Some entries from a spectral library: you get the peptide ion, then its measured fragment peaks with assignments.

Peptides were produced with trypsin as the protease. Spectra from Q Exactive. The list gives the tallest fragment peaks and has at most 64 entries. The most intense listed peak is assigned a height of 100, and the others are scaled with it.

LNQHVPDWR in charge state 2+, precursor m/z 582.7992
101.071; 14.1 [imm(Q)]
103.844; 2.4
110.071; 19.5 [imm(H)]
122.267; 2.8
127.642; 3.8
129.102; 3.6
133.375; 2.2
139.515; 3.1
146.068; 2.0
153.109; 2.5
158.092; 2.6 [y1-NH3]
159.091; 2.2 [imm(W)]
160.671; 2.2
175.118; 14.6 [y1]
178.133; 3.1
183.113; 4.2
187.049; 2.2
200.138; 2.5 [a2]
208.396; 2.4
209.139; 5.4 [int(HV-CO)]
211.108; 3.8 [b2-NH3]
220.478; 3.7
221.103; 2.4
228.134; 8.5 [b2]
233.643; 4.1
237.135; 6.0 [int(HV)]
243.110; 2.6 [int(NQ)]
248.023; 3.9
249.098; 4.1
263.771; 3.3
281.068; 2.4
300.085; 2.6
300.123; 2.1
321.143; 5.0
344.496; 9.5
348.169; 2.3
356.192; 4.6 [b3]
361.198; 100.0 [y2]
365.193; 2.6 [int(QHV)]
370.498; 7.7
380.169; 3.6 [int(NQH)]
391.134; 3.1
399.546; 7.0
408.161; 3.6
432.149; 4.5
448.228; 5.2
449.211; 3.5 [int(HVPD)]
465.256; 11.5 [a4]
468.933; 2.7
476.223; 4.9 [y3]
479.233; 4.2 [int(NQHV)]
490.201; 2.1
493.250; 18.0 [b4]
547.297; 3.6
556.248; 4.0 [y4-NH3]
564.327; 10.3 [a5]
565.323; 2.2
573.277; 52.5 [y4]
592.320; 19.7 [b5]
672.347; 12.9 [y5]
804.401; 2.1 [b7]
809.403; 13.1 [y6]
920.442; 3.5 [y7-NH3]
937.461; 6.4 [y7]
Chance of being right: 0.99

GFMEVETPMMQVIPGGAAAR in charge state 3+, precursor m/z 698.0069
101.071; 3.4 [imm(Q)]
104.053; 13.7 [imm(M)]
110.071; 2.1
112.050; 1.4
120.080; 5.7 [imm(F)]
122.241; 1.3
127.612; 1.8
129.102; 5.3
133.085; 2.6
136.075; 2.1
139.480; 2.1
146.043; 1.6
152.056; 2.9
155.081; 1.9 [int(PG)]
175.118; 5.7 [y1]
177.101; 5.7 [a2]
183.111; 1.6
185.128; 1.3
185.164; 1.5
200.138; 5.1 [int(QV-CO)]
201.105; 1.9 [int(PM-CO)]
201.123; 3.0
205.096; 5.3 [b2]
228.134; 2.7 [int(QV)]
229.099; 2.7 [int(PM)]
261.090; 2.5 [int(ME)]
300.014; 1.6
300.167; 2.0 [y7^2]
321.062; 2.0
336.135; 1.7 [b3]
344.403; 2.9
344.450; 2.2
360.151; 1.5
370.385; 1.9
370.438; 1.6
399.423; 1.7
399.482; 1.4
415.195; 1.5
425.213; 2.1 [int(PGGAAA)]
437.185; 1.6 [a4]
445.250; 2.8 [y5]
465.179; 4.7 [b4]
488.197; 6.9 [int(PMMQ)]
502.271; 10.7 [y6]
536.252; 2.0 [a5]
546.235; 1.4 [b5-H2O]
564.243; 2.7 [b5]
581.315; 1.8
582.300; 3.4 [y7-NH3]
587.267; 6.1 [int(PMMQV)]
589.248; 3.6
590.244; 1.6
599.324; 100.0 [y7]
693.292; 1.3 [b6]
712.410; 6.0 [y8]
794.333; 2.2 [b7]
811.477; 5.1 [y9]
817.355; 1.9
818.347; 1.5
939.530; 4.2 [y10]
1022.429; 2.3 [b9]
1070.584; 1.8 [y11]
1153.470; 1.5 [b10]
1281.529; 2.2 [b11]
Chance of being right: 0.99